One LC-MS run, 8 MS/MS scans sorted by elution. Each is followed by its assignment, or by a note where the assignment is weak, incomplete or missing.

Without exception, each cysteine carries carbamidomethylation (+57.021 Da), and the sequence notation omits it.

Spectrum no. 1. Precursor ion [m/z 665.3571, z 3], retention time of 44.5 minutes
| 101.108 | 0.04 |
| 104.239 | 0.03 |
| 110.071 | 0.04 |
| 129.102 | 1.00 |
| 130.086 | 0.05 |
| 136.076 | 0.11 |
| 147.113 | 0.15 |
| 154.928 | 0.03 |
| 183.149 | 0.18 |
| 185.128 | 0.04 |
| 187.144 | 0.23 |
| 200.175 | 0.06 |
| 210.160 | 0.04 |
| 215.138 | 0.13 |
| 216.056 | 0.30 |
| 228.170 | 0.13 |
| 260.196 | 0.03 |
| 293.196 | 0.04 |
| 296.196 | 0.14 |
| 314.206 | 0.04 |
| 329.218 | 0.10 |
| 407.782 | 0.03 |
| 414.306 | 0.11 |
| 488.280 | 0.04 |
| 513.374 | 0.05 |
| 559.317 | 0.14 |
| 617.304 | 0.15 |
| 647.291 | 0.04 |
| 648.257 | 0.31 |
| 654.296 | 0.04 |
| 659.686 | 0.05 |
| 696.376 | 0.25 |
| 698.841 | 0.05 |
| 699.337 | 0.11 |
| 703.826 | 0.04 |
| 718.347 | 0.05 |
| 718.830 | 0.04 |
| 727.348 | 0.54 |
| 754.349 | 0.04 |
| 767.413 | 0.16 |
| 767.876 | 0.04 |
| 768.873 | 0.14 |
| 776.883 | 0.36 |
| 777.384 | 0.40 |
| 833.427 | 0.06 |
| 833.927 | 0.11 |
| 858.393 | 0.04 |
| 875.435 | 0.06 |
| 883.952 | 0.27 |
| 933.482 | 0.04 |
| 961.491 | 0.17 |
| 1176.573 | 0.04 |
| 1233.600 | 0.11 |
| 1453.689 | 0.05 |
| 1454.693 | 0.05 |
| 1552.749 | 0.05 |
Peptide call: KVTIVGYGSQGHAHANNLK, probability 0.99
Formula: C87H140N28O26
Error: +0.1 ppm
Order taken from the database: S9-Q10, G11-H12
Ion assignments:
101.108	a1
110.071	immonium H
129.102	y1-H2O
130.086	y1-NH3
136.076	immonium Y
147.113	y1
187.144	int TI-CO
200.175	a2
210.160	b2-H2O
215.138	int TI
228.170	b2
260.196	y2
296.196	int VTI-H2O
314.206	int VTI
329.218	b3
488.280	y4
559.317	y5
617.304	y12 2+
659.686	precursor-NH3 3+
696.376	y6
698.841	y13 2+
718.347	y14-H2O 2+
718.830	y14-NH3 2+
727.348	y14 2+
767.413	y7
767.876	y15-H2O 2+
776.883	y15 2+
777.384	y15 2+ M+1
833.427	y16 2+
833.927	y16 2+ M+1
875.435	y17-NH3 2+
883.952	y17 2+
933.482	y18 2+
961.491	y9
1176.573	y11
1233.600	y12
1453.689	y14
1454.693	y14 M+1
1552.749	y15

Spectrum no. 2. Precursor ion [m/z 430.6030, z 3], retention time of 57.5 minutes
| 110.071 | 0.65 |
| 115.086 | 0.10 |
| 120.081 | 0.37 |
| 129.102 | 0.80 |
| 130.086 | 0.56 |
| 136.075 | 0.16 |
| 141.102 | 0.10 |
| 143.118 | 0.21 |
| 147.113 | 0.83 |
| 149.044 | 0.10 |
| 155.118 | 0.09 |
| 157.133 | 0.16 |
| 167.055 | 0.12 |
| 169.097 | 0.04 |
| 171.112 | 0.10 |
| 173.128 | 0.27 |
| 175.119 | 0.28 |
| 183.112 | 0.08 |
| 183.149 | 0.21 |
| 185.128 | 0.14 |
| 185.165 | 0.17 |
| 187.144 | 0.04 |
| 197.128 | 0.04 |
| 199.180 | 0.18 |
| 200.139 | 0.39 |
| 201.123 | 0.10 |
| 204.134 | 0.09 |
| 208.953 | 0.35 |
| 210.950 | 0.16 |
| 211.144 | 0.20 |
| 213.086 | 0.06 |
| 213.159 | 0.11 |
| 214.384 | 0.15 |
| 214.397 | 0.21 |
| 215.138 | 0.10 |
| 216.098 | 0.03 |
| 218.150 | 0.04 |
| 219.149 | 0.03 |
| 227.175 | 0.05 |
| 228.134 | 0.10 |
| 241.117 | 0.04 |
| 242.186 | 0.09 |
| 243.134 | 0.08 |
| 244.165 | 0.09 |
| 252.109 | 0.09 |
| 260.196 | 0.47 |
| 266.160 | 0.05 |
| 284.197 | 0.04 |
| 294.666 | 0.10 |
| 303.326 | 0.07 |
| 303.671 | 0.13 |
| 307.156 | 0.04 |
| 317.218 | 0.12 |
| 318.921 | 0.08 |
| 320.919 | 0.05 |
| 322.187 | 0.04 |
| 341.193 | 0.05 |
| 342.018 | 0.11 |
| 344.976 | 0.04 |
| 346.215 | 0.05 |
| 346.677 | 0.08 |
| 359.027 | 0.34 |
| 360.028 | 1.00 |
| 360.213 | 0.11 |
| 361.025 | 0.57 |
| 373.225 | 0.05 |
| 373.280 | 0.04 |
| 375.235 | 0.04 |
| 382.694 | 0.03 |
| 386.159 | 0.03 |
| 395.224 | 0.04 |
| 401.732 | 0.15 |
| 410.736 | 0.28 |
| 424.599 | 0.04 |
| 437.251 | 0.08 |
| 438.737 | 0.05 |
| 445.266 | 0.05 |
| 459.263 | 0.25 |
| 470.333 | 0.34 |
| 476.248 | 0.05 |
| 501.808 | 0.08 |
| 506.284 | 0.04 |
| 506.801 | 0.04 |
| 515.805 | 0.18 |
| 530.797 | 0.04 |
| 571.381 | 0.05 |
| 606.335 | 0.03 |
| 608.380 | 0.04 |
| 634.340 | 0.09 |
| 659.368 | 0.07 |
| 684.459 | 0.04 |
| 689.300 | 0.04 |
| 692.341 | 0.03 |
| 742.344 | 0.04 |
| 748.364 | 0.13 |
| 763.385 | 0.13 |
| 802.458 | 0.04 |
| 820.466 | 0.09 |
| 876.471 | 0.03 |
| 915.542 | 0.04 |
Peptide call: HKKPDLTPLLK, probability 0.50 / HKKPDLTPLIK, probability 0.50
Ion assignments for the leading candidate:
110.071	immonium H
129.102	y1-H2O
130.086	y1-NH3
147.113	y1
187.144	y3 2+
242.186	y2-H2O
260.196	y2
266.160	b2
294.666	b5-H2O 2+
303.671	b5 2+
360.213	b6 2+
373.280	y3
401.732	b7-H2O 2+
410.736	b7 2+
424.599	precursor-H2O 3+
459.263	b8 2+
470.333	y4
506.801	b9-H2O 2+
515.805	b9 2+
571.381	y5
606.335	b5
684.459	y6
802.458	b7-H2O
820.466	b7

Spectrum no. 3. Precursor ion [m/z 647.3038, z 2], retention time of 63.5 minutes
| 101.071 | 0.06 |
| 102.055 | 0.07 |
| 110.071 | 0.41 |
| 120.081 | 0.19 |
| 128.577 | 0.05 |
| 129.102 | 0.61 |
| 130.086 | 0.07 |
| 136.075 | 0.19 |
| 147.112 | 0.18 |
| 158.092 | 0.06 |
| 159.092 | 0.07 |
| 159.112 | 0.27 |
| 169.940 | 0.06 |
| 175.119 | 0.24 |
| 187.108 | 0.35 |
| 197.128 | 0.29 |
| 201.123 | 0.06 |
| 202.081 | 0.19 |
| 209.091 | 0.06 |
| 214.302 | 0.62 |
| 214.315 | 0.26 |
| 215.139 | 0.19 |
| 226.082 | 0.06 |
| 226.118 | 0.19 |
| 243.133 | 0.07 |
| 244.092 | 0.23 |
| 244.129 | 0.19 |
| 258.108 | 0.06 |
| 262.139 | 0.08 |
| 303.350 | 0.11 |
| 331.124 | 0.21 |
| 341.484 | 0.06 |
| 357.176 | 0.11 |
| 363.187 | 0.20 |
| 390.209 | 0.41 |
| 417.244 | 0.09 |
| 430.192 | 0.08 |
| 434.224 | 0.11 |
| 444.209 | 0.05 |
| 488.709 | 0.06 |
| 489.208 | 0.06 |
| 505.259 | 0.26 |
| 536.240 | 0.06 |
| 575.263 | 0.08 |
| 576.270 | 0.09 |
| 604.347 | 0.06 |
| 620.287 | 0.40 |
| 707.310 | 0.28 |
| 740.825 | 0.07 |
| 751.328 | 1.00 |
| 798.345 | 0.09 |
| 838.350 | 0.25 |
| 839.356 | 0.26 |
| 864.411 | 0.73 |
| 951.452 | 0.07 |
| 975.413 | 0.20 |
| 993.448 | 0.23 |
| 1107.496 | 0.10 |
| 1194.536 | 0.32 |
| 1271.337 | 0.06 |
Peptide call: VSNELMDAATDK, probability 0.99
Formula: C52H88N14O22S
Error: +0.9 ppm
Order taken from the database: none
Ion assignments:
102.055	immonium E
129.102	y1-H2O
130.086	y1-NH3
147.112	y1
159.112	a2
187.108	b2
202.081	int SN
215.139	int EL-CO
226.082	int NE-H2O
243.133	int EL
244.092	int NE
244.129	y2-H2O
258.108	int DAA
262.139	y2
331.124	int SNE
357.176	int NEL
363.187	y3
430.192	b4
434.224	y4
444.209	int SNEL
505.259	y5
620.287	y6
751.328	y7
864.411	y8
993.448	y9
1107.496	y10
1194.536	y11

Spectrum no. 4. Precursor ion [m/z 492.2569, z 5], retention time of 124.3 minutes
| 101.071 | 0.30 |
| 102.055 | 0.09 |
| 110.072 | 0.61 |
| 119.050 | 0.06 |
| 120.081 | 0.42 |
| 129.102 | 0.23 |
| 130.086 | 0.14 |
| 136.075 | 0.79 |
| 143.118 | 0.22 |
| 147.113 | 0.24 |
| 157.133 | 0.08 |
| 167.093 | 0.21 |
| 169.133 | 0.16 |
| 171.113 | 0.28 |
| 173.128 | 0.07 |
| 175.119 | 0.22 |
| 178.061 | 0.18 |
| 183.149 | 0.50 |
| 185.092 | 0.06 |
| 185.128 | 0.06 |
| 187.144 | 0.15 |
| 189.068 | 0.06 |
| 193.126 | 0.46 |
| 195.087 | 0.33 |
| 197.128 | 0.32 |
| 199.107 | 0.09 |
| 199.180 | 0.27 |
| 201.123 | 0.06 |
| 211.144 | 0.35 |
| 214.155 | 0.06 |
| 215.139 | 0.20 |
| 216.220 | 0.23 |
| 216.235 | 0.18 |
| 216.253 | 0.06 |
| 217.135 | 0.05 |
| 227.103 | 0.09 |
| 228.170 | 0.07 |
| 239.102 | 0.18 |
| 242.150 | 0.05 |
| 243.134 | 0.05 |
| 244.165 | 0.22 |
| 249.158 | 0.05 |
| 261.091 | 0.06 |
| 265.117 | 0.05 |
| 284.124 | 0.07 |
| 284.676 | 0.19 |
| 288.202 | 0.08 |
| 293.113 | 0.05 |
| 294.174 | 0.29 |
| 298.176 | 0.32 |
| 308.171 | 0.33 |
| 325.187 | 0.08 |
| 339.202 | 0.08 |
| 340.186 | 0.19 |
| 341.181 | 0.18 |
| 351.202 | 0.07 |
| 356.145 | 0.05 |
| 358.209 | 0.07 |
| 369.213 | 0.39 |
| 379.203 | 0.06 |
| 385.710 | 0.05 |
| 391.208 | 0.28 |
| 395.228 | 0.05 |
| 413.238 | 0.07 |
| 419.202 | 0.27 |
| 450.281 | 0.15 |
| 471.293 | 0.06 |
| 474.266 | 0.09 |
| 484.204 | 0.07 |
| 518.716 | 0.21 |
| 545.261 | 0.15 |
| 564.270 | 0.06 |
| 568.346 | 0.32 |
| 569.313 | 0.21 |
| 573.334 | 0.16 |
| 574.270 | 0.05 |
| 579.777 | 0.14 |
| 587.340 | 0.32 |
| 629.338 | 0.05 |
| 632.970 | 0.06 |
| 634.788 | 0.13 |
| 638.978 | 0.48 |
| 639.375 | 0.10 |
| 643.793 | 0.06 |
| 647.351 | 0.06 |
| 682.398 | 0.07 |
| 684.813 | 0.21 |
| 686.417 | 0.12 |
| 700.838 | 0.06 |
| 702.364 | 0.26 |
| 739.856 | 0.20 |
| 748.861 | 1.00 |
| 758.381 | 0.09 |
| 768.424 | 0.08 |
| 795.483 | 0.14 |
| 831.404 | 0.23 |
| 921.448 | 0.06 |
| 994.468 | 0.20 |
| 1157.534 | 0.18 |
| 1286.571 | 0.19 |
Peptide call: ITTPLQIGHPLEYYEDHFRK, probability 0.99
Formula: C114H169N29O32
Error: -0.3 ppm
Order taken from the database: I1-T2, T3-P4, L5-I7, P10-L11, F18-R19
Ion assignments:
101.071	immonium Q
102.055	immonium E
110.072	immonium H
120.081	immonium F
129.102	y1-H2O
130.086	y1-NH3
136.075	immonium Y
147.113	y1
187.144	a2
197.128	b2-H2O
215.139	b2
294.174	y4 2+
298.176	b3-H2O
308.171	int IGH
339.202	int PLQ
340.186	int PLE
395.228	b4-H2O
413.238	b4
450.281	y3
545.261	y12 3+
564.270	y13 3+
587.340	y4
634.788	y9-H2O 2+
643.793	y9 2+
702.364	y5
739.856	y11-H2O 2+
748.861	y11 2+
831.404	y6
994.468	y7
1157.534	y8
1286.571	y9

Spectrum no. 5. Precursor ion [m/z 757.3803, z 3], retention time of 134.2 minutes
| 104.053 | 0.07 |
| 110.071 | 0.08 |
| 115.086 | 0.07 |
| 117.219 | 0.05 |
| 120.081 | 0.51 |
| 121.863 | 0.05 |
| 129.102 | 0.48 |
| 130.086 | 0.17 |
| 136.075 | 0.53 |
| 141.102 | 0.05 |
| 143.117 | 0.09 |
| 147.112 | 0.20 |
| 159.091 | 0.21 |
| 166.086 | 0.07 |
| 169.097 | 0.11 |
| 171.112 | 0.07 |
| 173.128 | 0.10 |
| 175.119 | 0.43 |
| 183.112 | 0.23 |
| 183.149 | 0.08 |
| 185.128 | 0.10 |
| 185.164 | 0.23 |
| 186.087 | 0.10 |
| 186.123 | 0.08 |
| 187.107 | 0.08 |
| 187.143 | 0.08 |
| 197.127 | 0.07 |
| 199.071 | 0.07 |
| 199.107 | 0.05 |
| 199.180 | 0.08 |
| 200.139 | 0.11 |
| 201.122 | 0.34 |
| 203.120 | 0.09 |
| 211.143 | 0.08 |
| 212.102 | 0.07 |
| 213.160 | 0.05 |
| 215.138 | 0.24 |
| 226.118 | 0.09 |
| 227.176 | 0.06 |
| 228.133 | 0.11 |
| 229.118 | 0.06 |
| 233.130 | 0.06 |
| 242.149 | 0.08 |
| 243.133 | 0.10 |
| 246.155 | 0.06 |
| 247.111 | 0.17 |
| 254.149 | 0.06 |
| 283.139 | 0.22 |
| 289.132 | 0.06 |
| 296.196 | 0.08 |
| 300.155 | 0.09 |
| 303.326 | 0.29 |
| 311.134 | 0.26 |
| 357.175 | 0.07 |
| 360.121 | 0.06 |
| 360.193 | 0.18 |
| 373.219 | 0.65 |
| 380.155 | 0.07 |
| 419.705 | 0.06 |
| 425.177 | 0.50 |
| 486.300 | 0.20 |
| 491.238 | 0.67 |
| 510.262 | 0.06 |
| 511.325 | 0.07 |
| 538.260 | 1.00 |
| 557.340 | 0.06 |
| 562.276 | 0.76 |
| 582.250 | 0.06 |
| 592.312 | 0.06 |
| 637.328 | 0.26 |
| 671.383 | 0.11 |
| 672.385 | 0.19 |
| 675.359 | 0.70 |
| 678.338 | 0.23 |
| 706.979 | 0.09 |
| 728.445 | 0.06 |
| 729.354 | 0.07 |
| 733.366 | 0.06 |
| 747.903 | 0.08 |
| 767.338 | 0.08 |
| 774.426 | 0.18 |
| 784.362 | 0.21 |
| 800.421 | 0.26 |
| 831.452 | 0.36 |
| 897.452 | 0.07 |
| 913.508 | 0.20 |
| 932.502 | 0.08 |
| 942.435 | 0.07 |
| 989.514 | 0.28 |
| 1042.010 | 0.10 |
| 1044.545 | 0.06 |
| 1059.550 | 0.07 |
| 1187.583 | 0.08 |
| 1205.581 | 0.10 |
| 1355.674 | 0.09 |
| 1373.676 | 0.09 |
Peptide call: (-17.03)-QGAANIVM(+15.99)LPASDGTGIIAGGAMR, probability 0.90
Formula: C95H160N28O32S2
Error: -0.2 ppm
Order taken from the database: Q1-A4, P10-A11, S12-I17, G20-M23
Ion assignments:
104.053	immonium M
175.119	y1
186.087	int AGG
212.102	a3
242.149	int IAG
283.139	a4
289.132	y2-NH3
311.134	b4
360.193	int IVM(+15.99)
425.177	b5
491.238	y5
510.262	a6
538.260	b6
562.276	y6
637.328	b7
675.359	y7
678.338	y15-H2O 2+
767.338	b8-NH3
784.362	b8
897.452	b9
1187.583	y13-H2O
1205.581	y13
1355.674	y15-H2O
1373.676	y15

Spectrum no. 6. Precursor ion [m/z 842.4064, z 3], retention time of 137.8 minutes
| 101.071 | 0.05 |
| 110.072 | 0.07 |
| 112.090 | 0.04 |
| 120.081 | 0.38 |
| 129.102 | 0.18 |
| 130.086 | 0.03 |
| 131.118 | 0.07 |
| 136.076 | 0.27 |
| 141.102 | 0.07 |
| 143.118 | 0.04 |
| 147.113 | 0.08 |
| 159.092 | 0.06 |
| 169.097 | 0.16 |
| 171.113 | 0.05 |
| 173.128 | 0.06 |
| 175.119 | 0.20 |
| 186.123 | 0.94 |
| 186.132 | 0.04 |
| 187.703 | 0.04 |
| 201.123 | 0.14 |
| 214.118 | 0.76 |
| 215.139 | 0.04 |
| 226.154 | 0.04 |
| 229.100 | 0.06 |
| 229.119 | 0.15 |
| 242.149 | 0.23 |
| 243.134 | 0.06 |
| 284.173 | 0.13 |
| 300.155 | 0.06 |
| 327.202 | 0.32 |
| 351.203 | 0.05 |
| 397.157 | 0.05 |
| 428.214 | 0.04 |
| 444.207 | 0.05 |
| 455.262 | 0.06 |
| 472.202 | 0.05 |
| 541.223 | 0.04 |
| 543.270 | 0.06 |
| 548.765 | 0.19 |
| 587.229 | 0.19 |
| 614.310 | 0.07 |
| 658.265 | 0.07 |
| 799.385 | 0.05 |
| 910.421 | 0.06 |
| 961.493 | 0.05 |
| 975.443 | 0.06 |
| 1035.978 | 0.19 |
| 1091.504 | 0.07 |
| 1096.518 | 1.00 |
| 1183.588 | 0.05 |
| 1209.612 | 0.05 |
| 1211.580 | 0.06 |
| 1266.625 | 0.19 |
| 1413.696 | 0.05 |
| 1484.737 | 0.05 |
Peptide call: NVLQPMGWDAFGLPAENAAMQHK, probability 0.99
Formula: C112H169N31O32S2
Error: -0.7 ppm
Order taken from the database: N1-V2, P5-D9, P14-E16, N17-A18, M20-Q21
Ion assignments:
101.071	immonium Q
110.072	immonium H
120.081	immonium F
129.102	y1-H2O
130.086	y1-NH3
141.102	int PA-CO
143.118	int GL-CO
147.113	y1
159.092	immonium W
169.097	int PA
171.113	int GL
186.123	a2
214.118	b2
229.100	int PM
242.149	int LQ
284.173	y2
327.202	b3
455.262	b4
472.202	int PMGW
543.270	y4
548.765	y10 2+
587.229	int PMGWD
614.310	y5
658.265	int PMGWDA
799.385	y7
910.421	y8-H2O
1035.978	y19 2+
1091.504	y20-NH3 2+
1096.518	y10
1209.612	y11
1266.625	y12
1413.696	y13
1484.737	y14

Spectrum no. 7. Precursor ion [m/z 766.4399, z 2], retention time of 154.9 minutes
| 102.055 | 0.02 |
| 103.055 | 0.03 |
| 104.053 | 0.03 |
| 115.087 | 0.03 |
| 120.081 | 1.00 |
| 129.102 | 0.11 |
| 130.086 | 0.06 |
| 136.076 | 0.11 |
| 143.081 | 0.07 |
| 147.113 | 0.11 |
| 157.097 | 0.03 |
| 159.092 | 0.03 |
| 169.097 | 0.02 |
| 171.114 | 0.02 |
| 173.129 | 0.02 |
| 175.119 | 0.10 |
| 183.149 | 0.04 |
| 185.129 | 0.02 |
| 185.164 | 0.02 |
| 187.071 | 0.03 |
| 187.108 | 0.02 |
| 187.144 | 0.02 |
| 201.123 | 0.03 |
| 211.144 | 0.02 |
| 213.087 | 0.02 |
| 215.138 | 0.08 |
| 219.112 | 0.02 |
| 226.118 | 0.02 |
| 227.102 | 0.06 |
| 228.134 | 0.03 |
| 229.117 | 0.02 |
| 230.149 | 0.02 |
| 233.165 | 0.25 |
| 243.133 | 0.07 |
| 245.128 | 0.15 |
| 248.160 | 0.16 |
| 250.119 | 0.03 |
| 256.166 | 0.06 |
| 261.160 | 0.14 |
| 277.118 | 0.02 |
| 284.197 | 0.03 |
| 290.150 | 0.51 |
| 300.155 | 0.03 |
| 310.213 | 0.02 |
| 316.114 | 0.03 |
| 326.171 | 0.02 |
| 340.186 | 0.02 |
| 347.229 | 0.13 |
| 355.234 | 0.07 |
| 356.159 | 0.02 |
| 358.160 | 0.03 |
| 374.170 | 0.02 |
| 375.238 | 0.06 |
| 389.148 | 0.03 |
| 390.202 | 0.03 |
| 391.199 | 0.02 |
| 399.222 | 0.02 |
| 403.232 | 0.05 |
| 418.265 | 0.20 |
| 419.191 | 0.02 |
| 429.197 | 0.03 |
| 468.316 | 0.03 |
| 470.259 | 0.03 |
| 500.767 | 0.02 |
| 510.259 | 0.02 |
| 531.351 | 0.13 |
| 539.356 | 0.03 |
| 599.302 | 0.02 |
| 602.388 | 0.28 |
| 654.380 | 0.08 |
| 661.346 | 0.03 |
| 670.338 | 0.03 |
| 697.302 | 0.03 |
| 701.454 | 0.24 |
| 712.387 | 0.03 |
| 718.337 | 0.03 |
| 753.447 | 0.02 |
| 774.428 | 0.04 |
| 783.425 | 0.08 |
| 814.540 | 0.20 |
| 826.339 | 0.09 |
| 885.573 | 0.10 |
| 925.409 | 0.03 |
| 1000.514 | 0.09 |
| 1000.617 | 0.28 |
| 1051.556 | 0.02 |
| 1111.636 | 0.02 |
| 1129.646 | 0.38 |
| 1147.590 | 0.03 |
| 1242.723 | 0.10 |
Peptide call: AAFLEDALVALAVTK, probability 0.99
Formula: C71H118N16O21
Error: -0.3 ppm
Order taken from the database: E5-D6
Ion assignments:
102.055	immonium E
115.087	a2
120.081	immonium F
129.102	y1-H2O
130.086	y1-NH3
143.081	b2
147.113	y1
171.114	int VA
173.129	int VT-CO
185.129	int AL
187.071	int DA
201.123	int VT
215.138	int LE-CO
219.112	int AF
230.149	y2-H2O
233.165	int FL-CO
243.133	int LE
248.160	y2
256.166	int ALA
261.160	int FL
284.197	int ALV
290.150	b3
300.155	int DAL
316.114	int EDA
347.229	y3
355.234	int ALVA
358.160	int LED
375.238	a4
390.202	int FLE
399.222	int DALV
403.232	b4
418.265	y4
429.197	int LEDA
531.351	y5
602.388	y6
701.454	y7
718.337	b7
814.540	y8
885.573	y9
1111.636	y11-H2O
1129.646	y11
1242.723	y12

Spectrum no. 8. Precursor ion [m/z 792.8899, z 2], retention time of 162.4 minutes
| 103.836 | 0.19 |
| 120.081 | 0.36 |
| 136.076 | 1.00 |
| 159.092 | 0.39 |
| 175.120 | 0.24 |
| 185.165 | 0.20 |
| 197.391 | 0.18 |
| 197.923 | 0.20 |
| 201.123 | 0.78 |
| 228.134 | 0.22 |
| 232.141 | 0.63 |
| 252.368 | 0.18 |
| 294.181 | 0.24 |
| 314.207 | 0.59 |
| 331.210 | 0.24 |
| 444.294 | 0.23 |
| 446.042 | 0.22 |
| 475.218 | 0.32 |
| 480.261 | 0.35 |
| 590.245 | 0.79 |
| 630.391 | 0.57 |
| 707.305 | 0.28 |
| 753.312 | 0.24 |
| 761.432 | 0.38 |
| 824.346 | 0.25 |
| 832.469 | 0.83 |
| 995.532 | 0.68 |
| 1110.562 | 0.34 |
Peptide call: (-17.03)-QSYLDYAMSVIVGR, probability 0.99
Formula: C71H109N17O22S
Error: -0.1 ppm
Order taken from the database: Q1-L4, S9-V10
Ion assignments:
136.076	immonium Y
175.120	y1
232.141	y2
331.210	y3
444.294	y4
475.218	b4
590.245	b5
630.391	y6
753.312	b6
761.432	y7
824.346	b7
832.469	y8
995.532	y9
1110.562	y10

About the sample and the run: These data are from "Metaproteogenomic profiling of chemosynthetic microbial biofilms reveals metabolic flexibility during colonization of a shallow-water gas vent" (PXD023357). Conditions of this sample: organism: microbial mat metagenome (Epsilon- and Gammaproteobacteria); material: filamentous microbial biofilm; setting: shallow-water marine gas vent, about 3 m depth; extract: total protein, Laemmli buffer and urea, in-gel trypsin digest; method: label-free nanoLC-MS/MS, C18, Q Exactive HF, data-dependent acquisition. Protease: trypsin.